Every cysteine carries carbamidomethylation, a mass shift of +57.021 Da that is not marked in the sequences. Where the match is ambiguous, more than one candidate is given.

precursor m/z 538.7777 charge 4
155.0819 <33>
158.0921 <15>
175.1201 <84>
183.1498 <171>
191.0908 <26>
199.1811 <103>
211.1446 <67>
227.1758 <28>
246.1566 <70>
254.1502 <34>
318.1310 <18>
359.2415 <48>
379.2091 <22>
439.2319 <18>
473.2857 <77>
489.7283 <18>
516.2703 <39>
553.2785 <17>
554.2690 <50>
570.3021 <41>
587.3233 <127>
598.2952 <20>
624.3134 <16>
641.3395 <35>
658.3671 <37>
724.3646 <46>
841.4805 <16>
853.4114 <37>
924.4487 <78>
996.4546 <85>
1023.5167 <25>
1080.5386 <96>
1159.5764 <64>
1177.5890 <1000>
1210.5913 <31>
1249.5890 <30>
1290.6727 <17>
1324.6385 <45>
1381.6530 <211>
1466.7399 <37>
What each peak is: {"y(1) +R": 175.1201, "y(2) +A": 246.1566, "y(3) +L": 359.2415, "y(4) +N": 473.2857, "y(5) +N": 587.3233, "y(6) +A": 658.3671, "b(3) +TTD": 318.1310, "b(9)": 996.4546, "b(11) +IT": 1210.5913, "b(13) +GG": 1324.6385, "b(14) +G": 1381.6530, "y(1)-NH3": 158.0921, "y(5)-NH3": 570.3021, "y(6)-NH3": 641.3395, "b(9)-H2O++": 489.7283, "b(12)-H2O": 1249.5890, "int. SHIT": 439.2319}
Peptide: TTDVHAFSHITGGGLANNLAR [99%]
Mods: none; Molecular formula: C92H146N30O30; Theoretical neutral mass: 2151.0821 Da; Intensity explained: 33%; Bond coverage: 11 of 20; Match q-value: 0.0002; Precursor neutral mass: 2151.082 Da; Order not shown by the fragments: T1-D3, V4-H9, I10-T11

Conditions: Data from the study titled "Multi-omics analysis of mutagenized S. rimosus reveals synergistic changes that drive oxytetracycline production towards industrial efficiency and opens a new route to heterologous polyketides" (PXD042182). Species sampled: Streptomyces rimosus subsp. rimosus. Conditions of this sample: material: cells. Protease: trypsin. The instrument used was Q Exactive HF. Charge deconvolution was applied to those fragments whose charge was readable.